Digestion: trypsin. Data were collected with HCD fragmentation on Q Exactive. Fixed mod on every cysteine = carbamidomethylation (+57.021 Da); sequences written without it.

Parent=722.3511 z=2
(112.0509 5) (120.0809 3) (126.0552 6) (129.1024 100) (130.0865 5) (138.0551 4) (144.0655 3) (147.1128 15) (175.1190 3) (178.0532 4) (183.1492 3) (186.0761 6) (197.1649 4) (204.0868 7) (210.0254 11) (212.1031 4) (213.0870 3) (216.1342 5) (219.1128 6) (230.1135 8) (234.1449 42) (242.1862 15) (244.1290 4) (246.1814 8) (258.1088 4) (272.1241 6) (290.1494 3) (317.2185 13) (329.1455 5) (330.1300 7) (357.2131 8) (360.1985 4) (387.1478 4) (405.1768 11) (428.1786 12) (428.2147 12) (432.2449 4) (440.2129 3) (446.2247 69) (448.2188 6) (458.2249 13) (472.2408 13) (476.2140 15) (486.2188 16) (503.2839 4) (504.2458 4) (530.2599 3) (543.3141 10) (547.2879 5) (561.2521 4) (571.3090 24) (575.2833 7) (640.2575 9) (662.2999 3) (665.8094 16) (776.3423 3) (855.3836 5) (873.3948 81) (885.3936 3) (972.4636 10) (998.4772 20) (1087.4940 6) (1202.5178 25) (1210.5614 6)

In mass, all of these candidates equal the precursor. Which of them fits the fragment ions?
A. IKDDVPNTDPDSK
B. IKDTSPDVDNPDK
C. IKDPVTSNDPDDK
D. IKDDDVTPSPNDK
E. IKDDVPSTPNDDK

(A)
Matching the b and y ions to the spectrum gives 17 for A, 6 for B, 6 for C, 8 for D and 11 for E.

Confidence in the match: near certain
Peak labels: y1-H2O 129.1024; y1-NH3 130.0865; y1 147.1128; PN internal 212.1031; DP internal 213.0870; y2-H2O 216.1342; y2 234.1449; b2 242.1862; KD internal 244.1290; DDV internal 330.1300; b3 357.2131; PNTD internal 428.1786; y4-H2O 428.2147; y4 446.2247; KDDV internal 458.2249; b4 472.2408; a5 543.3141; y5 561.2521; b5 571.3090; PNTDPD internal 640.2575; y6 662.2999; y12²⁺ 665.8094; y7 776.3423; y8-H2O 855.3836; y8 873.3948; y9 972.4636; b9 998.4772; y10 1087.4940; y11 1202.5178; b11 1210.5614